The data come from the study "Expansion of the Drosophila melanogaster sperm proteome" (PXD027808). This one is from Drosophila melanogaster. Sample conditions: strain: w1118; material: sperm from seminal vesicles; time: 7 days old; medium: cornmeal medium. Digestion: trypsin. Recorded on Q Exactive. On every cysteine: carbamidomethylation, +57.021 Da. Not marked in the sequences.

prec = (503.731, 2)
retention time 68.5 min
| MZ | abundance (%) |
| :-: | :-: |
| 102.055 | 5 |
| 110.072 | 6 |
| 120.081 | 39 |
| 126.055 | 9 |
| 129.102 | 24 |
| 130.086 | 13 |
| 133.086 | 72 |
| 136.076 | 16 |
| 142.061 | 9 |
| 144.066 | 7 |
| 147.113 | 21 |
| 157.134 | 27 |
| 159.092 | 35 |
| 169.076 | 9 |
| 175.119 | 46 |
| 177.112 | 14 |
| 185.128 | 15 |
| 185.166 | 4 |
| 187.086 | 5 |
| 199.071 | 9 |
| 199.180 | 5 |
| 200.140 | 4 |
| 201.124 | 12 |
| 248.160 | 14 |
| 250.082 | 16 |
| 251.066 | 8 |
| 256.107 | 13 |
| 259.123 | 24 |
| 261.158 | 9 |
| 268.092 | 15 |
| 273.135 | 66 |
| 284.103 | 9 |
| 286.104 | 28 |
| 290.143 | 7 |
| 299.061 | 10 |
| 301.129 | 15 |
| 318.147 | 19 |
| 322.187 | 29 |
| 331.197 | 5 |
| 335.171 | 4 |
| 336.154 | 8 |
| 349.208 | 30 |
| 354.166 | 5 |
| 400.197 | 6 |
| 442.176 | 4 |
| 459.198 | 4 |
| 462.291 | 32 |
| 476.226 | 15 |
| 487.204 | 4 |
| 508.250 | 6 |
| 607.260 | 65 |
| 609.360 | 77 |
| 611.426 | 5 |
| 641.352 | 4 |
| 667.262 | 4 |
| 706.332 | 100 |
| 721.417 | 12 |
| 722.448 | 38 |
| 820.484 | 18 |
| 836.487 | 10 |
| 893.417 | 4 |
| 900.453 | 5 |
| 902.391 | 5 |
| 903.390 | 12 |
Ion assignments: y5 (706.33) | a2 (273.14) | y4 (607.26) | y1 (175.12) | immonium W (159.09) | y3 (476.23) | b2 (301.13) | b2-NH3 (284.10) | y2 (290.14) | b3 (400.20) | y3-NH3 (459.20)
Putative IDs: {"NWVMWDR": "99%"}
PTMs: none
Theoretical neutral mass: 1005.4491 Da
Cleavages seen: 5 of 6
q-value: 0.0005
Observed mass: 1005.447 Da
Order taken from the database: N1-W2